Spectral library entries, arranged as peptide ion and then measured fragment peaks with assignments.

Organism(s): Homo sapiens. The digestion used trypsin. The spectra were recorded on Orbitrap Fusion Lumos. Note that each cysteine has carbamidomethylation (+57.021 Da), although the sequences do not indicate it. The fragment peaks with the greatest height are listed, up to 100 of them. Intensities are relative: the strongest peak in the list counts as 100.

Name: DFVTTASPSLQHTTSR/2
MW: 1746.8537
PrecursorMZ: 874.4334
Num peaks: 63
142.87 7
147.11 11
149.11 11
149.12 26
149.16 39
168.06 15
175.12 17 y1
185.09 9
186.07 13
201.04 8
201.12 9
204.09 43
235.11 32 a2
244.09 14
244.16 70
263.10 36 b2
272.17 20
274.09 15
277.16 9
339.20 62
357.25 30
362.17 12 b3
366.14 12
391.12 9
401.13 12
404.22 12
405.21 22
422.24 30
426.24 12
427.18 21
436.22 15
447.26 13
454.22 20
490.21 12
498.22 20
499.22 25
500.22 39
518.21 33
547.64 11
564.27 11 b5
582.28 28
587.80 10
598.30 10
599.29 24
631.29 15
632.27 10
632.37 100
639.97 9
693.86 11 y13++
729.36 23 y6
746.42 12
856.44 41
857.44 82
858.42 18
998.01 14
1026.52 70 y9
1113.55 45 y10
1128.61 15
1129.61 17
1184.58 31 y11
1285.64 27 y12
1386.68 28 y13
1387.71 17
P(correct): 99%

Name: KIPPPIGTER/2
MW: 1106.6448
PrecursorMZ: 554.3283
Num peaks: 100
110.07 2
120.08 29
126.05 4
129.10 28
136.07 3
159.09 2
159.11 8
167.08 2
167.12 3
171.11 3
171.15 3
175.12 10 y1
177.10 2
183.15 13
187.11 3
195.11 4
199.14 3
199.18 2
200.14 3
204.13 2
211.14 12
212.10 4
213.16 1
215.14 1
219.15 4
221.13 1
227.10 2
228.13 2
233.16 20
242.19 6 b2
247.14 1
248.16 3
249.12 1
261.16 5
272.17 1
273.16 2
301.15 2
308.20 7 internal IPP
318.18 5
328.15 3
336.69 3 y6++
339.24 10 b3
340.24 1
342.21 1
351.17 3
362.20 1
375.20 6
389.26 1
398.24 2
400.73 12
406.21 1
436.29 14 b4
446.27 5
451.27 2
457.28 2
474.26 19
487.29 9
505.80 36
506.38 1
508.26 1
533.32 2
545.33 1 p-H2O++
545.82 3 p-NH3++
548.35 1
575.32 3 y5
580.31 3
585.33 1
595.30 2
596.30 3
597.30 4
603.32 1
616.84 1
621.32 8
634.35 2
655.34 3 y6-NH3
672.37 100 y6
691.38 15
693.39 6
709.39 3
710.39 6
734.42 5
756.45 2
790.45 7
791.43 3
795.47 5
800.46 21
804.37 1
806.48 3
831.43 2
848.45 17 y8-H2O
849.48 3
877.51 3
913.55 19
920.52 8
933.54 3 b9
937.51 1
948.55 1
977.51 4
994.54 7
1010.60 29
P(correct): 95%